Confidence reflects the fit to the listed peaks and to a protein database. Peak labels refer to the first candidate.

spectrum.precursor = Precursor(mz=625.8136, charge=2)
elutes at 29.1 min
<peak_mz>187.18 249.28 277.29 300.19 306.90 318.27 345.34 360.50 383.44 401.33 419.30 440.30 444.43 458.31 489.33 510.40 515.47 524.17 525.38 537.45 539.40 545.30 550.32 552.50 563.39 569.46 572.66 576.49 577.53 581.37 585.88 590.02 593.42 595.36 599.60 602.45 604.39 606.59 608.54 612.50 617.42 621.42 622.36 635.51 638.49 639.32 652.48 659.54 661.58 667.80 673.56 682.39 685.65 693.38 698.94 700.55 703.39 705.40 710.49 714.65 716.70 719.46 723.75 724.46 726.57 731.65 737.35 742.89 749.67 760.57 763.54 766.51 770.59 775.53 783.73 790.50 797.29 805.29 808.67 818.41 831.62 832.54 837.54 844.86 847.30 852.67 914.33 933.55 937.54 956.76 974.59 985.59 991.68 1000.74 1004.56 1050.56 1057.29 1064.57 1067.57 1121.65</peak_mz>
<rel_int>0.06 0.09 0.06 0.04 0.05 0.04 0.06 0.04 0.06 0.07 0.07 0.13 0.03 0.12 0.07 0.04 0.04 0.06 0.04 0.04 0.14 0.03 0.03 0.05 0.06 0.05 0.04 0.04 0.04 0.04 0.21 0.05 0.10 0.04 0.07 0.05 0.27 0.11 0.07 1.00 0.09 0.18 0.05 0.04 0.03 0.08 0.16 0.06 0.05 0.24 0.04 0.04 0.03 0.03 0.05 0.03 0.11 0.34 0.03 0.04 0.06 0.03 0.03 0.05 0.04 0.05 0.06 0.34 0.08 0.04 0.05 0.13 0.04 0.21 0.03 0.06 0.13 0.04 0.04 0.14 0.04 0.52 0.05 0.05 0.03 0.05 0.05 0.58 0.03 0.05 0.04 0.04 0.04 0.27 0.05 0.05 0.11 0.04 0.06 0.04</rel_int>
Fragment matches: y3 (345.34); y4 (444.43); y5 (515.47); y6 (612.50); y7 (775.53); y8 (832.54); y9 (933.55); y10 (1064.57); y11 (1121.65); b2 (187.18); b3 (318.27); b4 (419.30); b6 (639.32); b3-H2O (300.19); b4-H2O (401.33); b5-H2O (458.31); b6-H2O (621.42); b6-H2O M+1 (622.36)
Candidate sequences:
#1 EGMTGYPAVVAR: very strong, 99%
PTMs: none; Formula: C54H87N15O17S; Backbone bonds with an ion: 9 of 11; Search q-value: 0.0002; Observed mass: 1249.613 Da

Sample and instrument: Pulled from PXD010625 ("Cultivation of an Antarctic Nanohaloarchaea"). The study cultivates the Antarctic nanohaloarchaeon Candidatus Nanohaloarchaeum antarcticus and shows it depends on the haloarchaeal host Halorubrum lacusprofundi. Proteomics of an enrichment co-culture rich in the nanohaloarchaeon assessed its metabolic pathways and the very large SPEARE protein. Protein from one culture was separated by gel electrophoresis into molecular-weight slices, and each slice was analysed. Conditions of this sample: run type: fraction series; organism: Candidatus Nanohaloarchaeum antarcticus with Halorubrum lacusprofundi (enrichment co-culture); material: cells (whole cell protein extract); extract: SDS-PAGE gel slice, in-gel trypsin digest; fraction: gel slice 52-95 kDa. Proteins were subjected to digestion with trypsin. Which instrument? Orbitrap Fusion Lumos. Fragment masses are of low resolution, good to about 0.5 m/z.